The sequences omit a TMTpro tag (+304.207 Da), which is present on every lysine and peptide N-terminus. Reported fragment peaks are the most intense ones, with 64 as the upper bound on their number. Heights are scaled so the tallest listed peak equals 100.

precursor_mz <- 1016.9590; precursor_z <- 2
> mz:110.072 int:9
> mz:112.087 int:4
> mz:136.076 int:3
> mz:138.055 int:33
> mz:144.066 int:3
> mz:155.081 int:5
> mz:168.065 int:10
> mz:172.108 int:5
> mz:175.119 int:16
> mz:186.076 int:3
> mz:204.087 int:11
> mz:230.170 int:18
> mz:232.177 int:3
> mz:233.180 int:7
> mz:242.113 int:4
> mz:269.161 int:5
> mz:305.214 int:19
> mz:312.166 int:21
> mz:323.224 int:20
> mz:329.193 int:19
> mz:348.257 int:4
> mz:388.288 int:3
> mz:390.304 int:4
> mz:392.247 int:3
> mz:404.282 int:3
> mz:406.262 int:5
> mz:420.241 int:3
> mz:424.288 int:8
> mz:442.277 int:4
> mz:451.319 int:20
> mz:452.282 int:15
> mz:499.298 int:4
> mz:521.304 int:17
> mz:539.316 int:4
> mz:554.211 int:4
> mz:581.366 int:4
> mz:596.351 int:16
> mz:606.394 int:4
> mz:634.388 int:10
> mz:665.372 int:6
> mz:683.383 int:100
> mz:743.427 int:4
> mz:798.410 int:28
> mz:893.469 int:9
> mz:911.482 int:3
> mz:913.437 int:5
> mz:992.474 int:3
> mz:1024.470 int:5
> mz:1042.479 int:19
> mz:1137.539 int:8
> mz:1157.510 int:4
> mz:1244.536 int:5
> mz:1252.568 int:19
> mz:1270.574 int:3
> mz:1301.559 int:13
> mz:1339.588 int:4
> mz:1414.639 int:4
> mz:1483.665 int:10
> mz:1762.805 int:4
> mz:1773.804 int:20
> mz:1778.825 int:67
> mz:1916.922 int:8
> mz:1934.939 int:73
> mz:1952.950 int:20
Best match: FS[+79.9663]IGSDEDDSPGLPGR, secure
Chemical formula: C77[13C]7H131N20[15N]2O34P; Calculated mass: 2031.9111 Da; Share of listed intensity explained: 50%; Cleavages seen: 14 of 15; Organism: Homo sapiens; Precursor neutral mass: 2031.903 Da; Order not shown by the fragments: P14-G15
Peak labels: 112.087 = imm R-17, 155.081 = int. PG, 175.119 = y1, 242.113 = int. SPG, 305.214 = tag ion, 312.166 = y3-17, 329.193 = y3, 424.288 = a1, 442.277 = y4, 452.282 = b1, 499.298 = y5, 521.304 = b2-98, 596.351 = y6, 634.388 = b3-98, 665.372 = y7-18, 683.383 = y7, 798.410 = y8, 893.469 = b6-98, 913.437 = y9, 1024.470 = y10-18, 1042.479 = y10, 1137.539 = b8-98, 1157.510 = y11, 1244.536 = y12, 1252.568 = b9-98, 1301.559 = y13, 1339.588 = b10-98, 1414.639 = y14, 1483.665 = y15-98

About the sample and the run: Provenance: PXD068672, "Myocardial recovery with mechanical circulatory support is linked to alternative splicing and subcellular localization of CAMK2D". The sample originates from Homo sapiens. The sample: material: left ventricular myocardium. Proteins were proteolysed with trypsin. The data come from Q Exactive HF-X. The software merged each recognised isotope cluster into one peak at charge 1.